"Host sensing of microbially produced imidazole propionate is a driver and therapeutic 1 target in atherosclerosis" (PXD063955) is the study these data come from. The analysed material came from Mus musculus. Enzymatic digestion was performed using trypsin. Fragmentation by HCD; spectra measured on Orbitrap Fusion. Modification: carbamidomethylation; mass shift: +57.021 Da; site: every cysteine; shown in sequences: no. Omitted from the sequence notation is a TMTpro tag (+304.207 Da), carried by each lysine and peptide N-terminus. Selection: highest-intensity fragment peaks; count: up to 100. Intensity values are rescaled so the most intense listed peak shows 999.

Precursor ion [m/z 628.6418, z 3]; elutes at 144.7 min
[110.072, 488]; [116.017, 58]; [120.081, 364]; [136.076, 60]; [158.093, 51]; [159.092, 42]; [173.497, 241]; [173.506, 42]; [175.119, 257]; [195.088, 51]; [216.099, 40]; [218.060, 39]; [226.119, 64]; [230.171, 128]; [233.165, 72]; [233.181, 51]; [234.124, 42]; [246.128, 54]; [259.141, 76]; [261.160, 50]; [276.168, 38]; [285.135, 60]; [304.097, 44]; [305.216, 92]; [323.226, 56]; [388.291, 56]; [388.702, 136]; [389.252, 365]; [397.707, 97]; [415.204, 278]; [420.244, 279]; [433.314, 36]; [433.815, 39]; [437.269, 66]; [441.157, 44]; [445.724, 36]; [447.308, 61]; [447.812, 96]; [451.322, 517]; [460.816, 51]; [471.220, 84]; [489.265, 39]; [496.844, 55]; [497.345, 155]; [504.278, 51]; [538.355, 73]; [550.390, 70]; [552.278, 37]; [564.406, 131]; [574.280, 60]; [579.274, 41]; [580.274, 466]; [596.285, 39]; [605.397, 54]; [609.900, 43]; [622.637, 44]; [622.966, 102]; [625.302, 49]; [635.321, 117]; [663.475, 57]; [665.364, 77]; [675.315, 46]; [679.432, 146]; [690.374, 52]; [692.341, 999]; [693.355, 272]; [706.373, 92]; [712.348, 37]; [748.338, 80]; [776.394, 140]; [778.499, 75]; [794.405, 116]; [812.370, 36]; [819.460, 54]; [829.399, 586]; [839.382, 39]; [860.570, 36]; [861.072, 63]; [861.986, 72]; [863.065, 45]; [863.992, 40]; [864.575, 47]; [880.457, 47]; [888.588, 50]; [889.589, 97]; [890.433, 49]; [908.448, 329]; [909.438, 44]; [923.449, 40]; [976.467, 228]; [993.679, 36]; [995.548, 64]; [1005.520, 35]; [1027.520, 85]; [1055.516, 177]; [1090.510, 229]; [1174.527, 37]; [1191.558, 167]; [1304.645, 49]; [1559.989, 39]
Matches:
1. NCLTNFHGMDLTR with an M+1 precursor: good, 90%
Chemical formula: C73[13C]7H128N22[15N]2O24S2
Theoretical neutral mass: 1881.9150 Da
Neutral mass: 1882.904 Da (M+1 peak)
Residues whose order the peaks leave open: N1-C2
Explained peaks:
| m/z | ion |
|---|---|
| 110.07 | immonium H |
| 120.08 | immonium F |
| 158.09 | y1-NH3 |
| 175.12 | y1 |
| 195.09 | HG internal |
| 216.10 | TN internal |
| 259.14 | y2-NH3 |
| 276.17 | y2 |
| 285.14 | FH internal |
| 304.10 | GMD internal |
| 305.22 | tag ion |
| 389.25 | y3 |
| 415.20 | y7++ |
| 441.16 | HGMD internal |
| 504.28 | y4 |
| 596.29 | y10++ |
| 622.64 | p-NH3+++ |
| 622.97 | p-NH3+++ 13C |
| 635.32 | y5 |
| 675.32 | y6-NH3 |
| 692.34 | y6 |
| 776.39 | b4-NH3 |
| 812.37 | y7-NH3 |
| 829.40 | y7 |
| 890.43 | b5-NH3 |
| 976.47 | y8 |
| 1090.51 | y9 |
| 1174.53 | y10-NH3 |
| 1191.56 | y10 |
| 1304.65 | y11 |